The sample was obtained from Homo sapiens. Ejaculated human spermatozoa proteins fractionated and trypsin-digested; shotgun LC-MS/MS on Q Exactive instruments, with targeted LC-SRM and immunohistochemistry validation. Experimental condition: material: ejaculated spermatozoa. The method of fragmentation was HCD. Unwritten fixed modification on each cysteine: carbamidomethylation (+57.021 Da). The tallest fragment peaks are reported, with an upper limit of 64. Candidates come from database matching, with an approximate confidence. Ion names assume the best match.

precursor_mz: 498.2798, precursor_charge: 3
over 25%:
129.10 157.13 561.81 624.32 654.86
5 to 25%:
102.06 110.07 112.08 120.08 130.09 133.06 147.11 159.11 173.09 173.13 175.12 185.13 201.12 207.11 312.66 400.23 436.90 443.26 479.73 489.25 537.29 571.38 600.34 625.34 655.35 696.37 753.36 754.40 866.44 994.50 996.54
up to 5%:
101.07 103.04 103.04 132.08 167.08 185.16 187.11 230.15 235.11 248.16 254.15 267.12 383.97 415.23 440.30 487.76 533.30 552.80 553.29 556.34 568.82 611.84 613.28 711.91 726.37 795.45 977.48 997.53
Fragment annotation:
m/z 157.13: a2
m/z 654.86: y12++
m/z 561.81: y10++
m/z 624.32: y6
m/z 753.36: y7
m/z 185.13: b2
m/z 173.13: internal-LS-CO
m/z 994.50: y9
m/z 159.11: internal-SV-CO
m/z 173.09: y2
m/z 866.44: y8
m/z 537.29: y5
m/z 201.12: internal-LS
m/z 102.06: imm E
m/z 312.66: y6++
m/z 400.23: y4
m/z 110.07: imm H
m/z 443.26: internal-SVKQ
m/z 436.90: y12+++
m/z 489.25: y9-NH3++
m/z 101.07: imm Q
m/z 254.15: b3-H2O
m/z 977.48: y9-NH3
m/z 553.29: y10-NH3++
m/z 552.80: y10-H2O++
m/z 187.11: internal-SV
Plausible peptides:
1. ALSVKQLESHRAPG [almost certain, 99%]
Molecular formula: C64H109N21O20
Precursor error: +1.2 ppm
Source protein: A-kinase anchor protein 4 (AKAP4, Q5JQC9)
Protein positions: 595-608
Precursor neutral mass: 1491.818 Da